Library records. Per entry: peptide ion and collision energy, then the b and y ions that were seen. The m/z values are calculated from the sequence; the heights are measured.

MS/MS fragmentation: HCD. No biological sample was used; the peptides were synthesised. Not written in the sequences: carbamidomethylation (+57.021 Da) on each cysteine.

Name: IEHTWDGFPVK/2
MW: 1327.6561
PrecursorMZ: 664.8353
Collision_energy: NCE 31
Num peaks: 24
147.113 46 y1
243.134 11 b2
246.181 11 y2
343.234 100 y3
380.193 44 b3
420.188 1 b7²⁺
481.241 16 b4
490.302 7 y4
493.722 3 b8²⁺
542.248 2 b9²⁺
543.772 100 y9²⁺
547.324 43 y5
608.293 15 y10²⁺
662.351 17 y6
667.320 4 b5
782.347 11 b6
839.368 12 b7
848.430 45 y7
949.478 69 y8
986.437 38 b8
1083.489 2 b9
1086.537 22 y9
1182.558 4 b10
1215.579 3 y10

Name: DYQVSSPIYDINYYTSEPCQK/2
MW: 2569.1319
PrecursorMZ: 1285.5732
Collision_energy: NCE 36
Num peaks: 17
147.113 4 y1
275.171 9 y2
279.098 33 b2
407.156 47 b3
435.202 13 y3
506.225 17 b4
532.255 100 y4
645.277 2 y10²⁺
661.297 6 y5
748.329 13 y6
849.377 17 y7
1012.440 15 y8
1175.504 5 y9
1289.547 8 y10
1402.631 2 y11
1517.658 1 y12
1680.721 2 y13

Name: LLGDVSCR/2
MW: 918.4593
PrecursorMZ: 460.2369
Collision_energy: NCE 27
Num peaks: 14
175.119 1 y1
227.175 17 b2
261.129 1 y4²⁺
284.197 2 b3
335.150 1 y2
347.153 1 y6²⁺
399.224 2 b4
403.695 3 y7²⁺
422.182 8 y3
498.292 1 b5
521.250 14 y4
636.277 6 y5
693.298 100 y6
806.383 15 y7

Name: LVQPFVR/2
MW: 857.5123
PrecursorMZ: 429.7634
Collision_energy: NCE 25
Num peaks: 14
175.119 18 y1
213.160 37 b2
259.658 3 y4²⁺
274.187 7 y2
323.687 4 y5²⁺
341.218 14 b3
373.221 2 y6²⁺
421.256 7 y3
438.271 1 b4
518.309 100 y4
585.340 1 b5
646.367 60 y5
684.408 1 b6
745.436 5 y6

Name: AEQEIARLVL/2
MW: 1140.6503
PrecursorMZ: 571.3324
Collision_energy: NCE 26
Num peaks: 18
132.102 17 y1
201.087 34 b2
231.170 14 y2
329.146 18 b3
344.254 2 y3
399.709 70 b7²⁺
456.251 40 b8²⁺
458.188 19 b4
471.293 21 y8²⁺
500.355 15 y4
505.785 9 b9²⁺
571.393 100 y5
684.477 39 y6
798.410 24 b7
813.519 56 y7
911.495 74 b8
941.578 37 y8
1010.563 20 b9

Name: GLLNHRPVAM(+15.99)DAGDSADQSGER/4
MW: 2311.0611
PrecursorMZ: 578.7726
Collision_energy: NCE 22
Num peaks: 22
171.113 2 b2
175.119 1 y1
224.611 1 y4²⁺
288.640 1 y5²⁺
346.154 3 y6²⁺
361.183 6 y3
381.672 1 y7²⁺
448.215 9 y4
488.574 1 b14³⁺
541.263 1 b16³⁺
576.274 5 y5
579.606 100 b17³⁺
610.814 1 b11²⁺
646.332 2 b12²⁺
651.302 2 b19³⁺
674.843 1 b13²⁺
691.301 6 y6
732.357 7 b14²⁺
762.338 1 y7
775.873 8 b15²⁺
811.391 7 b16²⁺
868.905 4 b17²⁺

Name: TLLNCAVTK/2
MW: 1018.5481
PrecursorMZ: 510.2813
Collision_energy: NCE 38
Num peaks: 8
147.113 100 y1
215.139 53 b2
248.160 40 y2
347.229 26 y3
418.266 17 y4
578.297 18 y5
692.340 38 y6
805.424 54 y7